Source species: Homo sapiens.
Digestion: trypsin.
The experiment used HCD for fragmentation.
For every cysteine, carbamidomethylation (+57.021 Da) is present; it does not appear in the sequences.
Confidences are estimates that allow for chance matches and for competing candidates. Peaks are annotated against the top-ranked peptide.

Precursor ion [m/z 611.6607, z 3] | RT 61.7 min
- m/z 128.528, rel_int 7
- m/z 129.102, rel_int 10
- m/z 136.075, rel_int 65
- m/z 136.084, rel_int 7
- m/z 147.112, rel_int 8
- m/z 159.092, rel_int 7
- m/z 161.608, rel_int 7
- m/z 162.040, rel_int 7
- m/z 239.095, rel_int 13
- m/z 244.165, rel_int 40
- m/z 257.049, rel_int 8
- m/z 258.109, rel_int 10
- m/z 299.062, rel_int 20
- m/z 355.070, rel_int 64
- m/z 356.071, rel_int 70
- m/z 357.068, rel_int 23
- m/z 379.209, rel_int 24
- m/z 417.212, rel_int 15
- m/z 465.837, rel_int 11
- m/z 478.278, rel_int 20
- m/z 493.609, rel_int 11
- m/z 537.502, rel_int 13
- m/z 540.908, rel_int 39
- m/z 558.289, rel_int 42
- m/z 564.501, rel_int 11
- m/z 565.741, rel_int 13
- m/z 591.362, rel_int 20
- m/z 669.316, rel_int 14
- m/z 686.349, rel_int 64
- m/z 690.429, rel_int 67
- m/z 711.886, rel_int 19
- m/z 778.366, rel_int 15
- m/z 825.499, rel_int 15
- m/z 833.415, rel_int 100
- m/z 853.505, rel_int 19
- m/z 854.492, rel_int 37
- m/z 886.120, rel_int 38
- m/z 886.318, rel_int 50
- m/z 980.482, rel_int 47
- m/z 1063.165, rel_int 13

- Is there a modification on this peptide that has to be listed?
  No modification to report.

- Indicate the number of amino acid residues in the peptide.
  The peptide has 15 residues.

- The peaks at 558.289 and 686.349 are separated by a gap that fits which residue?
  Peak-to-peak difference 128.060; matches glutamine (Q), residue mass 128.059.

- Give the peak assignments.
  y1 = 147.112; y2 = 244.165; y5 = 558.289; y6 = 686.349; y7 = 833.415; y7++ = 417.212; y8 = 980.482; b3 = 379.209; b4 = 478.278; b5 = 591.362; b6 = 690.429; y1-H2O = 129.102; y6-NH3 = 669.316; imm(Y) = 136.075

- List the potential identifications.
  LQHVLVYFFQNEAPK
Confidence: very strong, 99%

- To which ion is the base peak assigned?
  The m/z 833.415 peak is y7, meaning the last 7 residues (FQNEAPK), charge 1+.